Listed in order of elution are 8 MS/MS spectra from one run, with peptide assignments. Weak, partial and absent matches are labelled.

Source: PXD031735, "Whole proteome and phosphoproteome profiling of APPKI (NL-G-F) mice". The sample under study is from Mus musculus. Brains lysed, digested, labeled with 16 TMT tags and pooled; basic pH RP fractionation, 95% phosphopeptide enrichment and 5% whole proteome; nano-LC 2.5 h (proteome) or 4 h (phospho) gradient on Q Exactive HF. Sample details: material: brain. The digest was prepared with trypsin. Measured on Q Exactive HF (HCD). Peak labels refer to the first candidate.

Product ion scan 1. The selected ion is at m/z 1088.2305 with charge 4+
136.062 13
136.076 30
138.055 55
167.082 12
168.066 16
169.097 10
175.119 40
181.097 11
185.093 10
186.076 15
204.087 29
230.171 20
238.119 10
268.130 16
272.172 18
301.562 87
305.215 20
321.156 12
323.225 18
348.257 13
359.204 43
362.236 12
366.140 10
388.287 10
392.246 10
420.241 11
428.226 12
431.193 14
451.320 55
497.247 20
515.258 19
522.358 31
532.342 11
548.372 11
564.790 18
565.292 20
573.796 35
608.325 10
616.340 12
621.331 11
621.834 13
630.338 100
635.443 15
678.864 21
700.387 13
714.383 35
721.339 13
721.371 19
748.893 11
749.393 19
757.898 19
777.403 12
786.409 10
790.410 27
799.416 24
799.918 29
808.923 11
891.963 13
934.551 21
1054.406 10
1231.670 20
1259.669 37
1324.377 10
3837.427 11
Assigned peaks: 175.119 is y1 +R, 359.204 is y3 +PS, 392.246 is b1 +(tmtpro)-S, 573.796 is b8 2+, 1259.669 is b9 +L, 630.338 is b9 2+, 678.864 is b10 2+ +P, 714.383 is b11 2+ +A, 757.898 is b12 2+ +S, 428.226 is y4-H3PO4, 515.258 is y5-H3PO4, 564.790 is b8-H2O 2+, 621.331 is b9-H2O 2+, 748.893 is b12-H2O 2+, 799.416 is b13-H3PO4 2+, 1231.670 is a9, 136.076 is immonium Y, 305.215 is whole tag, 565.292 is b8-H2O 2+ M+1, 621.834 is b9-H2O 2+ M+1, 749.393 is b12-H2O 2+ M+1, 799.918 is b13-H3PO4 2+ M+1
Top hit: (tmtpro)-SRGEHSSTLPAST(ph)PSYTSGTSPTSLSSLEEDSDSS(ph)PSR selected as M+1, fairly high, 85%; alternatively none of these, very low, 15%
Protein match: Protein bassoon (Bsn, O88737)
Species: Mus musculus

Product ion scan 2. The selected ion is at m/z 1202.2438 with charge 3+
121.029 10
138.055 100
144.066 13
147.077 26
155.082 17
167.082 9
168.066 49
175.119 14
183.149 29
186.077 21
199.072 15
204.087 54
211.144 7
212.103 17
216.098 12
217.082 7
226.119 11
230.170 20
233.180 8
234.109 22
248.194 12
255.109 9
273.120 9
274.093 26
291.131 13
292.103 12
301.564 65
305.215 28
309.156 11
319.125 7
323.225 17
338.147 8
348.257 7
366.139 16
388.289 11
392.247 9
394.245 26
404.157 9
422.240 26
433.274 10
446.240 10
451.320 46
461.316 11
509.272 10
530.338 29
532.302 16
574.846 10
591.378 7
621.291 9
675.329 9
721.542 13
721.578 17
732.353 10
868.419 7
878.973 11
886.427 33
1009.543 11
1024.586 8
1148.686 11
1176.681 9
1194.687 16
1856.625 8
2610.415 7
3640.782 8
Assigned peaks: 147.077 is y1 +Q, 234.109 is y2 +S, 291.131 is y3 +G, 675.329 is y7, 732.353 is y8 +G, 886.427 is y10 +PG, 461.316 is b1 +(tmtpro)-R, 1024.586 is b6, 1194.687 is b8 +GL, 216.098 is y2-H2O, 217.082 is y2-NH3, 273.120 is y3-H2O, 868.419 is y10-H2O, 530.338 is b2-H2O, 532.302 is b7-H2O 2+, 1176.681 is b8-H2O, 1009.543 is b16-NH3 2+, 212.103 is int PGG, 309.156 is int PGGP, 319.125 is int SSGS, 422.240 is int PGGPI, 509.272 is int PGGPIS, 305.215 is whole tag
Top hit: (tmtpro)-RSPEHLGLPQSQSALEM(ox)PNGST(ph)PGGPISSGSQ selected as M+1, medium, 65%; alternatively (tmtpro)-RSPEHLGLPQSQSALEM(ox)PNGS(ph)TPGGPISSGSQ selected as M+1, very low, 20%; alternatively none of these, very low, 15%
The fragments leave the site open.
Protein match: Serine/threonine-protein phosphatase 6 regulatory subunit 1 (Ppp6r1, Q7TSI3)
Species: Mus musculus

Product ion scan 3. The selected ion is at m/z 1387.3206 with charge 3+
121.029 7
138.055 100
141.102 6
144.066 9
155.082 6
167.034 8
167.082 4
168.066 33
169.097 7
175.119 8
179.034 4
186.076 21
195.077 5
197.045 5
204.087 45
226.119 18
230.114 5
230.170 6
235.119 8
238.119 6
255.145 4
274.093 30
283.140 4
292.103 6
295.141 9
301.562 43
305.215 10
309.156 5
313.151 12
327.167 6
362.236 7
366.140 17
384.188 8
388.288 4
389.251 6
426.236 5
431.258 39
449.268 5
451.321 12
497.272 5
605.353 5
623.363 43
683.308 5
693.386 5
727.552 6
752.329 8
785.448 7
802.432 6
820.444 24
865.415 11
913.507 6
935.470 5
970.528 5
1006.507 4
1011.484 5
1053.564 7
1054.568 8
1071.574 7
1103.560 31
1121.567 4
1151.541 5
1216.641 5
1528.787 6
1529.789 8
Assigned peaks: 175.119 is y1 +R, 389.251 is y3 +TL, 623.363 is y5 +PH, 362.236 is b1 +[+304.2071]-G, 683.308 is b4 +S[+79.9663]PG, 1011.484 is b7 +SIQ, 255.145 is y4-NH3 2+, 605.353 is y5-H2O, 820.444 is y7-H3PO4, 935.470 is y8-H3PO4, 1006.507 is y9-H3PO4, 1103.560 is y10-H3PO4, 1216.641 is y11-H3PO4, 1528.787 is y14-H3PO4, 431.258 is b2-H3PO4, 752.329 is b5-H2O, 785.448 is b6-H3PO4, 865.415 is b6-H2O, 913.507 is b7-H3PO4, 970.528 is b8-H3PO4, 1071.574 is b9-H3PO4, 1151.541 is b9-H2O, 230.114 is int AAS, 283.140 is int GPQ, 295.141 is int PSQ-H2O, 313.151 is int PSQ, 327.167 is int PAAS, 384.188 is int QGTP, 426.236 is int PSQL, 497.272 is int PGTQL, 305.215 is whole tag, 1529.789 is y14-H3PO4 M+1
Top hit: [+304.2071]-GS[+79.9663]PGSIQGTPC[+58.0055]PGTQLGPQPAASPSQLPADQS[+79.9663]PHTLR selected as M+2, fairly high, 90%
Protein match: Rho GTPase-activating protein 44 (Arhgap44, Q5SSM3)
Species: Mus musculus

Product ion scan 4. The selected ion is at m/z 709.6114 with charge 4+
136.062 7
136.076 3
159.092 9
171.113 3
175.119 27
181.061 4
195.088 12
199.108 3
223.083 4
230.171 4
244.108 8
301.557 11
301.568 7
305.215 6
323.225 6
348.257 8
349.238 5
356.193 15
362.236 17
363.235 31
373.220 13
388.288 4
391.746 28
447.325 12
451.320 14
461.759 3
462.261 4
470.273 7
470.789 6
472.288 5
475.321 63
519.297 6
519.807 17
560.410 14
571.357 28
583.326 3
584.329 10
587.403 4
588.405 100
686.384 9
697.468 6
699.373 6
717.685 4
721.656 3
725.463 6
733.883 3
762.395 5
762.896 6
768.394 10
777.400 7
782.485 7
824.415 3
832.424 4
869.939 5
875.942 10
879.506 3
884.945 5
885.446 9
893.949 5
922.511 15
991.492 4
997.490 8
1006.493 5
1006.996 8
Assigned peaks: 175.119 is y1 +R, 373.220 is y3 +PT, 472.288 is y4 +V, 571.357 is y5 +V, 686.384 is y6 +D, 470.273 is y8 2+ +PR, 519.807 is y9 2+ +V, 584.329 is y10 2+ +E, 699.373 is y12 2+ +TE, 362.236 is b1 +(tmtpro)-G, 475.321 is b2 +L, 588.405 is b3 +L, 725.463 is b4 +H, 363.235 is b4 2+, 782.485 is b5 +G, 391.746 is b5 2+, 356.193 is y3-NH3, 922.511 is y8-NH3, 461.759 is y8-NH3 2+, 733.883 is y13-H3PO4 2+, 777.400 is y14-H3PO4 2+, 884.945 is y16-H3PO4 2+, 1006.493 is y18-H3PO4 2+, 519.297 is b7-H2O 2+, 583.326 is b8-H2O 2+, 447.325 is a2, 560.410 is a3, 697.468 is a4, 171.113 is int PT-CO, 195.088 is int HG, 199.108 is int PT, 244.108 is int GW, 159.092 is immonium W, 305.215 is whole tag, 462.261 is y8-NH3 2+ M+1, 885.446 is y16-H3PO4 2+ M+1, 1006.996 is y18-H3PO4 2+ M+1
Top hit: (tmtpro)-GLLHGWSQSS(ph)TEEVPRDVVPTR selected as M+1, low, 60%; alternatively (tmtpro)-GLLHGWS(ph)QSSTEEVPRDVVPTR selected as M+1, very low, 30%; alternatively (tmtpro)-GLLHGWSQS(ph)STEEVPRDVVPTR selected as M+1, very low, 5%
The fragments leave the site open.
Protein match: Sorbin and SH3 domain-containing protein 2 (Sorbs2, Q3UTJ2)
Species: Mus musculus

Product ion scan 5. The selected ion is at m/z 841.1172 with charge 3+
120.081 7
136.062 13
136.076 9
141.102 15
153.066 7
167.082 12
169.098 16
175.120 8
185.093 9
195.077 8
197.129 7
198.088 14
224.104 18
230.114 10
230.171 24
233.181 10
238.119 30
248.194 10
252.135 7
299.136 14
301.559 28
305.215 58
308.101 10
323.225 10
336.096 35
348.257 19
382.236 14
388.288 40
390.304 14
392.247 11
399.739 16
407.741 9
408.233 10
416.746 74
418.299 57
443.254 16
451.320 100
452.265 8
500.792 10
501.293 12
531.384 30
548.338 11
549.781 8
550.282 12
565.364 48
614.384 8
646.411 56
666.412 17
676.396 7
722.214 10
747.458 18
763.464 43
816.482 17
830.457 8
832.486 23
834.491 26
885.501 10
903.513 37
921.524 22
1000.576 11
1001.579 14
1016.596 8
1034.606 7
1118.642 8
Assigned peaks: 451.320 is y1 +K(tmtpro), 565.364 is y2 +N, 666.412 is y3 +T, 763.464 is y4 +P, 382.236 is y4 2+, 549.781 is y7 2+ +PAS(ph), 418.299 is b1 +(tmtpro)-I, 531.384 is b2 +L, 646.411 is b3 +D, 747.458 is b4 +T, 834.491 is b5 +S, 921.524 is b6 +S, 1034.606 is b7 +L, 548.338 is y2-NH3, 832.486 is y5-H3PO4, 416.746 is y5-H3PO4 2+, 452.265 is y6-H3PO4 2+, 1000.576 is y7-H3PO4, 500.792 is y7-H3PO4 2+, 816.482 is b5-H2O, 903.513 is b6-H2O, 1016.596 is b7-H2O, 390.304 is a1, 141.102 is int AP-CO, 169.098 is int AP, 230.114 is int TQ, 336.096 is int PAS(ph), 305.215 is whole tag, 501.293 is y7-H3PO4 2+ M+1, 550.282 is y7 2+ M+1, 1001.579 is y7-H3PO4 M+1
Top hit: (tmtpro)-ILDTSSLTQSAPAS(ph)PTNK(tmtpro) selected as M+2, high, 99%
Protein match: Regulatory-associated protein of mTOR (Rptor, Q8K4Q0)
Species: Mus musculus

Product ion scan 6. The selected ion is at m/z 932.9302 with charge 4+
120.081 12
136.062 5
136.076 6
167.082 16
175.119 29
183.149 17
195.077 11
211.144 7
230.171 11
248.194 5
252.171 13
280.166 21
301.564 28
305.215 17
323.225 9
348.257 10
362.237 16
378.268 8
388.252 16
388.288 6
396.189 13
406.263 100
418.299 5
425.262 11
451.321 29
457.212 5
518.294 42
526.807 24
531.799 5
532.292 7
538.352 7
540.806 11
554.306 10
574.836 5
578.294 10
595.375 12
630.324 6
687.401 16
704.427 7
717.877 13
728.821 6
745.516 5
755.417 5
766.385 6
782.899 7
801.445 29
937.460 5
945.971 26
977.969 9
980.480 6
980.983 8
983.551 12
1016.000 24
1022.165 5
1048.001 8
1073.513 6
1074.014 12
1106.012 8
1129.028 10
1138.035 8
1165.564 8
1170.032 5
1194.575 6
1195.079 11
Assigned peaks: 175.119 is y1 +R, 425.262 is y3 +LH, 554.306 is y4 +E, 977.969 is y16 2+, 406.263 is b1 +(tmtpro)-T, 687.401 is b4 +PPS, 801.445 is b5 +N, 766.385 is y6-CH4SO, 1165.564 is y10-CH4SO, 945.971 is y16-CH4SO 2+, 1048.001 is y18-H3PO4 2+, 1170.032 is y20-H3PO4 2+, 983.551 is b7-H3PO4, 378.268 is a1, 396.189 is int PPSN, 305.215 is whole tag
Top hit: (tmtpro)-TPPSNLS(ph)PIEDAS(ph)PTEELRQAAEM(ox)EELHR selected as M+1, fairly high, 90%

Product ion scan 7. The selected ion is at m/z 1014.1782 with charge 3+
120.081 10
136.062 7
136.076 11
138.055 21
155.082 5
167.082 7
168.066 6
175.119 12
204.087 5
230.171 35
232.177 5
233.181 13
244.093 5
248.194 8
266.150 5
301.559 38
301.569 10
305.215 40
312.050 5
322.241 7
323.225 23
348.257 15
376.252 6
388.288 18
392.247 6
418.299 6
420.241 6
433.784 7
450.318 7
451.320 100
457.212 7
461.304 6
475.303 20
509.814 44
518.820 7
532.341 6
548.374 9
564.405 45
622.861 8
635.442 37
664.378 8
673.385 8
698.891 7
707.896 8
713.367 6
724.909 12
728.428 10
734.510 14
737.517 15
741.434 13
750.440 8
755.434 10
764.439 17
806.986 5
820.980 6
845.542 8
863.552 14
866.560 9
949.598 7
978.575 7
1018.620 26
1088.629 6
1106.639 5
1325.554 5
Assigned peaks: 451.320 is y1 +K(tmtpro), 564.405 is y2 +L, 635.442 is y3 +A, 734.510 is y4 +V, 863.552 is y5 +E, 978.575 is y6 +D, 1106.639 is y7 +Q, 737.517 is b1 +(tmtpro)-K(tmtpro), 866.560 is b2 +E, 433.784 is b2 2+, 845.542 is y5-H2O, 1088.629 is y7-H2O, 949.598 is b3-H3PO4, 475.303 is b3-H3PO4 2+, 518.820 is b4-H3PO4 2+, 305.215 is whole tag
Top hit: (tmtpro)-K(tmtpro)ET(ph)SPET(ph)S(ph)LIQDEVALK(tmtpro), low, 50%; alternatively (tmtpro)-K(tmtpro)ET(ph)S(ph)PETS(ph)LIQDEVALK(tmtpro), very low, 25%; alternatively (tmtpro)-K(tmtpro)ET(ph)S(ph)PET(ph)SLIQDEVALK(tmtpro), very low, 15%; alternatively (tmtpro)-K(tmtpro)ETS(ph)PET(ph)S(ph)LIQDEVALK(tmtpro), very low, 5%
The fragments leave the site open.
Protein match: Microtubule-associated protein 2 (Map2, P20357)
Species: Mus musculus

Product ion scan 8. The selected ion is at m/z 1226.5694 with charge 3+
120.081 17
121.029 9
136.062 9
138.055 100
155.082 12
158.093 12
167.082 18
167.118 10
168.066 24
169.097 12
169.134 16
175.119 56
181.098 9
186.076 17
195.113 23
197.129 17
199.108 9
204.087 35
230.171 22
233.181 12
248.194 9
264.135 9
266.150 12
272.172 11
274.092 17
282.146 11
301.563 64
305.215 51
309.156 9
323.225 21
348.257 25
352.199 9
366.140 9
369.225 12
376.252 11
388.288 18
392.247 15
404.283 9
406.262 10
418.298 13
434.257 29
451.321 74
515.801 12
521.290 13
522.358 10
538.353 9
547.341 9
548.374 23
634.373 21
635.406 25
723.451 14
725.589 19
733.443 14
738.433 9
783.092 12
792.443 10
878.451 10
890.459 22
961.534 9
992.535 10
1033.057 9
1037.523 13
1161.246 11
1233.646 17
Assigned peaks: 175.119 is y1 +R, 890.459 is y8, 1037.523 is y9 +F, 1233.646 is y11 +PV, 392.247 is b1 +(tmtpro)-S, 521.290 is b2 +E, 634.373 is b3 +L, 733.443 is b4 +V, 158.093 is y1-NH3, 120.081 is immonium F, 305.215 is whole tag
Top hit: (tmtpro)-SELVS(ph)EGRPVETDSES(ph)EFPVFPTTLTSDR selected as M+2, very low, 25%; alternatively (tmtpro)-SELVS(ph)EGRPVETDS(ph)ESEFPVFPTTLTSDR selected as M+2, very low, 20%; alternatively (tmtpro)-SELVS(ph)EGRPVET(ph)DSESEFPVFPTTLTSDR selected as M+2, very low, 20%; alternatively (tmtpro)-SELVSEGRPVETDS(ph)ES(ph)EFPVFPTTLTSDR selected as M+2, very low, 10%; alternatively none of these, very low, 25%
The fragments leave the site open.